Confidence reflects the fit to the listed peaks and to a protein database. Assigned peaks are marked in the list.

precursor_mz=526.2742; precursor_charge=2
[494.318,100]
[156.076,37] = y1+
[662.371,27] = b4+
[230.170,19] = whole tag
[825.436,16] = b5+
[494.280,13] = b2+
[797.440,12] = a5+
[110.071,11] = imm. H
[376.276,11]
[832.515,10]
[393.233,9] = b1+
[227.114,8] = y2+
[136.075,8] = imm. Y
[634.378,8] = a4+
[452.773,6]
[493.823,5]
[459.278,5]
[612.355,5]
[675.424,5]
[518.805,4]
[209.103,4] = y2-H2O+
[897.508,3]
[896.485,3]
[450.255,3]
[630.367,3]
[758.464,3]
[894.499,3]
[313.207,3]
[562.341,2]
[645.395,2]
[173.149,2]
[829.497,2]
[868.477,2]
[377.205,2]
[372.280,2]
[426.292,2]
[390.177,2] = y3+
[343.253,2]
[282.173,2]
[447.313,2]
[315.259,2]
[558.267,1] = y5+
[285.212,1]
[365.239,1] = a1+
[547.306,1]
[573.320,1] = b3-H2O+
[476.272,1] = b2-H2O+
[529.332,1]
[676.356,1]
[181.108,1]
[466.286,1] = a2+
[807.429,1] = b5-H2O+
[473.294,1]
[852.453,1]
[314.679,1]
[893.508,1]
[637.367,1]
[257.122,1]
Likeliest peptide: (tmt)-YTPAYAH
Confidence in the match: fairly high
Chemical formula: C47[13C]4H71N10[15N]O13; Calculated mass: 1050.5337 Da; Error: +0.1 ppm; Intensity explained: 47%; Backbone bonds with an ion: 5 of 6; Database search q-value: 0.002; From protein: Peroxisomal targeting signal 1 receptor (PEX5, A0A8C0P610); Residues: 452-458; Protein's organism: Canis lupus; Measured neutral mass: 1050.534 Da; Peptide ends: one end was not made by the enzyme

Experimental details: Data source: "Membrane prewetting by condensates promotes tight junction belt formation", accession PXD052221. The analysed material came from Canis lupus familiaris. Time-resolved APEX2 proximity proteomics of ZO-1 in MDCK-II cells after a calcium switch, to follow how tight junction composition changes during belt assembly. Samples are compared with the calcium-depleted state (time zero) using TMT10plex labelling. Conditions of this sample: strain: MDCK-II. Cleaved with trypsin. Acquisition instrument: Orbitrap Fusion Lumos.